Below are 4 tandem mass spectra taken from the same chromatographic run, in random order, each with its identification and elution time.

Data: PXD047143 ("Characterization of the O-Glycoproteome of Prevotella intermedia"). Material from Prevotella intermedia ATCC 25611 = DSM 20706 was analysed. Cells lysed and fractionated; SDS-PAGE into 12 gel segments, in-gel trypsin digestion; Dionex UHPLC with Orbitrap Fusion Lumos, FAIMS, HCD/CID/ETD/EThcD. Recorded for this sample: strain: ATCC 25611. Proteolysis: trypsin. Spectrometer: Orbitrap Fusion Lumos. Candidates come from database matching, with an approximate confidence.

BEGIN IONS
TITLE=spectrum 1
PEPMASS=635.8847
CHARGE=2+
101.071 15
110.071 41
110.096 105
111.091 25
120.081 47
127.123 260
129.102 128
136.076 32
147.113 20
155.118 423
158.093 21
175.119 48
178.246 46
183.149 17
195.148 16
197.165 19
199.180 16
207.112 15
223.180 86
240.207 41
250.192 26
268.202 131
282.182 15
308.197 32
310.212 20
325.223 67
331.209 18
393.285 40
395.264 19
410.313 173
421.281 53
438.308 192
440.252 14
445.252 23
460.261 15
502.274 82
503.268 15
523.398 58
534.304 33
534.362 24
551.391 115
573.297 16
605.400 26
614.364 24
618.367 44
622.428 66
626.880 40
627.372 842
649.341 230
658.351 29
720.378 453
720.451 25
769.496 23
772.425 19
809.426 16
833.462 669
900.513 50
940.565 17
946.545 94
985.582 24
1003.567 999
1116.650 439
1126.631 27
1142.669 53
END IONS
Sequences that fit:
* [Delta:H(2)C(2)]-KLGILAFGNVGR (0.90)
Matched peaks:
mz,ion
1003.567,y10
627.372,precursor-NH3²⁺
833.462,y8
720.378,y7
1116.650,y11
155.118,b1
127.123,a1
649.341,y6
438.308,b4
410.313,a4
268.202,b2
551.391,b5
946.545,y9
502.274,y5
325.223,b3
622.428,b6
523.398,a5
421.281,b4-NH3
175.119,y1
120.081,F immonium
240.207,a2
626.880,precursor-H2O²⁺
308.197,b3-NH3
250.192,b2-H2O
605.400,b6-NH3
534.362,b5-NH3
769.496,b7
445.252,y4
158.093,y1-NH3
331.209,y3
940.565,b9
RT: 46.8 min

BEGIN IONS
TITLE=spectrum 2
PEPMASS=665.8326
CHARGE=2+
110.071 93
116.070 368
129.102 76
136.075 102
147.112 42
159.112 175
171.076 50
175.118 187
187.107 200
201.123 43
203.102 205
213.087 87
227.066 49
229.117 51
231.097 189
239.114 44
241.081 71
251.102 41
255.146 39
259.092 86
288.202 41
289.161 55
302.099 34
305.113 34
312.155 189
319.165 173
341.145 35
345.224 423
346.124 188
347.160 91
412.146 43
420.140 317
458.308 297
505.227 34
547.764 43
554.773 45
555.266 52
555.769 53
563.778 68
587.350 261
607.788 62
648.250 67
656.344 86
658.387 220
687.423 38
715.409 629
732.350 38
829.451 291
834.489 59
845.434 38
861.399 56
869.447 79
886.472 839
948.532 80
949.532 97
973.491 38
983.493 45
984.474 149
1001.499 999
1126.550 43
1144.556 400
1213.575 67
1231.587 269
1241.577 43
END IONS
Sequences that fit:
* VSE[Methyl]DGNGAEIGLR (0.90)
Matched peaks:
mz,ion
1001.499,y10
886.472,y9
715.409,y7
345.224,y3
1144.556,y11
458.308,y4
829.451,y8
1231.587,y12
587.350,y5
658.387,y6
203.102,internal SE[Methyl]-CO
187.107,b2
312.155,b3-H2O
231.097,internal SE[Methyl]
346.124,internal SE[Methyl]D
175.118,y1
159.112,a2
984.474,y10-NH3
213.087,internal SE[Methyl]-H2O
259.092,internal E[Methyl]D
869.447,y9-NH3
241.081,internal E[Methyl]D-H2O
563.778,y11-H2O²⁺
1213.575,y12-H2O
607.788,y12-NH3²⁺
983.493,y10-H2O
1126.550,y11-H2O
288.202,y2
RT: 33.0 min

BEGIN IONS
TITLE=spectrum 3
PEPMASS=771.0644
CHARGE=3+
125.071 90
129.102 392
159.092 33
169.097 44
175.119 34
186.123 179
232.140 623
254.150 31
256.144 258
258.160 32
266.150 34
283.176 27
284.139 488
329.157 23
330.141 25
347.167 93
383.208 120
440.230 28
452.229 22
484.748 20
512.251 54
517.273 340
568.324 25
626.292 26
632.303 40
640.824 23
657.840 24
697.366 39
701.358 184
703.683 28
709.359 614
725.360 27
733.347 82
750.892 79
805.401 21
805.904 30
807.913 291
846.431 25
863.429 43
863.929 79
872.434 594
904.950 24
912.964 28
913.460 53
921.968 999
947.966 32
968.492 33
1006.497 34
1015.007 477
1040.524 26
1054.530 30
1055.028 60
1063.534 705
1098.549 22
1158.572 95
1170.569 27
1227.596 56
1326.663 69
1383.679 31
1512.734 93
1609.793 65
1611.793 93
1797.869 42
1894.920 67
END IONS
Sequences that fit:
* GKPWVENVSRPNTITDGLN[Deamidated]GR (0.99)
Matched peaks:
mz,ion
921.968,y17²⁺
1063.534,y19²⁺
232.140,y2
709.359,y19³⁺
872.434,y16²⁺
284.139,internal PW
1015.007,y18²⁺
517.273,y5
807.913,y15²⁺
256.144,internal PW-CO
701.358,y13²⁺
186.123,b2
383.208,internal PWV
1158.572,y11
347.167,y3
733.347,y7
750.892,y14²⁺
863.929,y16-NH3²⁺
1055.028,y19-NH3²⁺
512.251,internal PWVE
913.460,y17-NH3²⁺
169.097,b2-NH3
863.429,y16-H2O²⁺
632.303,y6
697.366,b6
175.119,y1
1006.497,y18-NH3²⁺
266.150,b3-NH3
159.092,W immonium
1054.530,y19-H2O²⁺
912.964,y17-H2O²⁺
725.360,internal PWVENV
283.176,b3
626.292,internal PWVEN
1040.524,b19²⁺
846.431,y8
330.141,y3-NH3
568.324,b5
657.840,y12²⁺
329.157,y3-H2O
452.229,b4-NH3
RT: 34.0 min

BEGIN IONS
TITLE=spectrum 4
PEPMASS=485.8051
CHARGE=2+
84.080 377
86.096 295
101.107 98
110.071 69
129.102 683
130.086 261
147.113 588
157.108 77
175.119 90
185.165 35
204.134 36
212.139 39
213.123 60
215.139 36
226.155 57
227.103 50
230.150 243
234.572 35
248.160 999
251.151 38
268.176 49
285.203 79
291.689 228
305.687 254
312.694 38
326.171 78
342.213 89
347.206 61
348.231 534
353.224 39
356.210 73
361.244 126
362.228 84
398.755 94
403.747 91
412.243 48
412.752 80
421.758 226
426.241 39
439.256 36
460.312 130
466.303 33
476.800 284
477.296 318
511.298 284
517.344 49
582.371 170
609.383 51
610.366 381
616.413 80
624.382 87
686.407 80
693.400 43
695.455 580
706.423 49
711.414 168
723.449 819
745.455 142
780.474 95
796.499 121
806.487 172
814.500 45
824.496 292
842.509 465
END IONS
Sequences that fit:
* RKPEVITK (0.99)
Matched peaks:
mz,ion
248.160,y2
723.449,b6
129.102,y1-H2O
147.113,y1
695.455,a6
610.366,b5
84.080,K-NH3 immonium
477.296,precursor-NH3²⁺
86.096,L/I immonium
824.496,b7
476.800,precursor-H2O²⁺
511.298,b4
130.086,y1-NH3
305.687,b5²⁺
230.150,y2-H2O
806.487,b7-H2O
582.371,a5
460.312,y4
361.244,y3
796.499,a7
101.107,K immonium
403.747,b7-H2O²⁺
362.228,b6²⁺
686.407,y6
412.752,b7²⁺
285.203,b2
326.171,internal PEV
226.155,internal KP
227.103,internal PE
706.423,b6-NH3
268.176,b2-NH3
814.500,y7
353.224,b6-H2O²⁺
215.139,internal IT
439.256,internal PEVI
RT: 17.9 min